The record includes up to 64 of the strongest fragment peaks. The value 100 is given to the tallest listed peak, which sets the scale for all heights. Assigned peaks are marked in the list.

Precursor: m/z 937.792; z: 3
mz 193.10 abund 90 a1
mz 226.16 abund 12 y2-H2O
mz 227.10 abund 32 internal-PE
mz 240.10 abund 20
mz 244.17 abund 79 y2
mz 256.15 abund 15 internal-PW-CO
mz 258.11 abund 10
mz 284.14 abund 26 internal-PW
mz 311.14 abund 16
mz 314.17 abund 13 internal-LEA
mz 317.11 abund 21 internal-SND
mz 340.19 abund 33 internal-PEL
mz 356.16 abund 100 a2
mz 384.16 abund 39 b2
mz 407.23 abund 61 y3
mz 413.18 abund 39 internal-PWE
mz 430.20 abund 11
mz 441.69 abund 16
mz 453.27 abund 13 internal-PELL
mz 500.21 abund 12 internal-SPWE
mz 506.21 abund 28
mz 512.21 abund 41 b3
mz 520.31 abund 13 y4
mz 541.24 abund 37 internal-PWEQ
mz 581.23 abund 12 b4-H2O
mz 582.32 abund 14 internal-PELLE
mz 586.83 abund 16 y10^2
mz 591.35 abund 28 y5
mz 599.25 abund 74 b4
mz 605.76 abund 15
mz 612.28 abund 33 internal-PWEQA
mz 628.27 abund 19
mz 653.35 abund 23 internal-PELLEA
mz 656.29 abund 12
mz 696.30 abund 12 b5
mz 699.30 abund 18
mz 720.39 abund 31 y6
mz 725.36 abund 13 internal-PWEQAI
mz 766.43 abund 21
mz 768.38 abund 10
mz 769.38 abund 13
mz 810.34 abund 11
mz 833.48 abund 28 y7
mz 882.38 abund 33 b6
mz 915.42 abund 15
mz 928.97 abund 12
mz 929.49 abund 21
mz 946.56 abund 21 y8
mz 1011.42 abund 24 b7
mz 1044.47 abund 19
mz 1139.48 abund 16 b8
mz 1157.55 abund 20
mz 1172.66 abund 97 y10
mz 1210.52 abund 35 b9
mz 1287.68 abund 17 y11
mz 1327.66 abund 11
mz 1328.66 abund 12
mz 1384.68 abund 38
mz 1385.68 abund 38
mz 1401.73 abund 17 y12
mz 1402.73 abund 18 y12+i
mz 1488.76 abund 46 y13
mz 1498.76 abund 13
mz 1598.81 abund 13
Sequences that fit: {"[Carbamidomethyl]-YYQSPWEQAISNDPELLEALYPK": 0.70, "something unlisted": 0.30}

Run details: Origin (species): Sus scrofa domesticus. Conditions of this sample: material: decellularized heart extracellular matrix hydrogel. Proteins were cut into peptides with trypsin. Instrument and fragmentation method: Q Exactive HF, HCD.